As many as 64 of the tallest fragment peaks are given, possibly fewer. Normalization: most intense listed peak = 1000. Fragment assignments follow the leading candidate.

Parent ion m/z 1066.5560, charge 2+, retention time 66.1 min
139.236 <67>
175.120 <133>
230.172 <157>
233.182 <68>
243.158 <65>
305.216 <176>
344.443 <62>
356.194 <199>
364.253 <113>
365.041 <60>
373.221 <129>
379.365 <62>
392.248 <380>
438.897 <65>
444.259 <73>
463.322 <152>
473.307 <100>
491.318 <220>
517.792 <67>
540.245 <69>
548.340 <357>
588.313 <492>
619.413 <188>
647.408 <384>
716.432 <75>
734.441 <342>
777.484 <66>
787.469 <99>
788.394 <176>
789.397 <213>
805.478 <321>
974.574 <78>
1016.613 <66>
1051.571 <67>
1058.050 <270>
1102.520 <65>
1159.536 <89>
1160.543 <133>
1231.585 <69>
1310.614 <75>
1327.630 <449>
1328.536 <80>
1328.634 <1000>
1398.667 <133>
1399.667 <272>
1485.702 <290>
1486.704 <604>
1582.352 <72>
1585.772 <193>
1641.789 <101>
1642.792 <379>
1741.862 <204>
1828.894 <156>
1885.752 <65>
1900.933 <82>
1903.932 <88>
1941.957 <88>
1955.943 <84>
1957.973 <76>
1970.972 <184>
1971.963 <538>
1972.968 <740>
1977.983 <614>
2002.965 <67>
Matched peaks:
y1: 175.12
y3: 373.22
y4: 444.26
y6: 588.31
y8: 788.39
y11: 1102.52
y12: 1159.54
y14: 1327.63
y15: 1398.67
y16: 1485.70
y18: 1641.79
b1: 392.25
b2: 491.32
b3: 548.34
b4: 647.41
b5: 734.44
b6: 805.48
b19: 1957.97
y3-NH3: 356.19
y14-NH3: 1310.61
b2-H2O: 473.31
b5-H2O: 716.43
b6-H2O: 787.47
b17-H2O: 1741.86
a1: 364.25
a2: 463.32
a4: 619.41
a6: 777.48
parent-NH3++: 1058.05
internal PAGGQE: 540.25
cleaved tag: 305.22
Proposed peptide: (tmtpro)-SVGVSAPAGGQEAEGSAPTR
Assignment confidence: 99%
Modified residues: a TMTpro tag on the N-terminus
Molecular formula: C82[13C]7H147N25[15N]2O33
Calculated mass: 2131.0830 Da
Explained intensity: 48%
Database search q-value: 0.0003
Species: Mus musculus
Residues the ladder does not order: P7-A8, G10-E12, A13-E14, G15-S16, P18-T19

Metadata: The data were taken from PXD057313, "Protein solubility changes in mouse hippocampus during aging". The sample was sourced from Mus musculus. Recorded for this sample: run type: fraction series; material: hippocampus; fraction: 27. Protein cleavage by trypsin. MS instrument: Orbitrap Exploris 480 | fragmentation: HCD.